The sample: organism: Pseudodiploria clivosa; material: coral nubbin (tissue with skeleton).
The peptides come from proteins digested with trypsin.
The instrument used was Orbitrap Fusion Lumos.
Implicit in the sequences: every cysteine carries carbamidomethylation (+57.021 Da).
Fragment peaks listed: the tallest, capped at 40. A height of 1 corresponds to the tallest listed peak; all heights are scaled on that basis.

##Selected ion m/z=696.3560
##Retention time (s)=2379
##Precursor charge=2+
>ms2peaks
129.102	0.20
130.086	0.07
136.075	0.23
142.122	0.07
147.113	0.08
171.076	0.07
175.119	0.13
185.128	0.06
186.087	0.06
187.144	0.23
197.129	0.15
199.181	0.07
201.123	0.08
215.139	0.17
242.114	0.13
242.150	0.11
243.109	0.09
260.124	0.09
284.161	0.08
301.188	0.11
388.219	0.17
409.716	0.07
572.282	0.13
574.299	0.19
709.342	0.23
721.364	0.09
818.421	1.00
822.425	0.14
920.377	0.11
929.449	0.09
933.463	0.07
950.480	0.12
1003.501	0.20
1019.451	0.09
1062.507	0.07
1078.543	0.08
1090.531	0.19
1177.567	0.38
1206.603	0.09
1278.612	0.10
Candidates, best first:
  LTSSGQPFWSGPK: 0.99
Modifications: none; Molecular formula: C64H94N16O19; Calculated monoisotopic mass: 1390.6881 Da; Precursor error: +6.7 ppm; Share of listed intensity explained: 64%; Bond coverage: 10 of 12; Measured neutral mass: 1390.697 Da; Peptide ends: one end was not made by the enzyme
Peaks accounted for:
m/z 129.102: y1-H2O
m/z 130.086: y1-NH3
m/z 147.113: y1
m/z 186.087: int. GQ
m/z 187.144: a2
m/z 197.129: b2-H2O
m/z 215.139: b2
m/z 242.114: int. SGP
m/z 284.161: b3-H2O
m/z 301.188: y3
m/z 388.219: y4
m/z 409.716: y7²⁺
m/z 574.299: y5
m/z 721.364: y6
m/z 818.421: y7
m/z 929.449: y8-NH3
m/z 1003.501: y9
m/z 1090.531: y10
m/z 1177.567: y11
m/z 1278.612: y12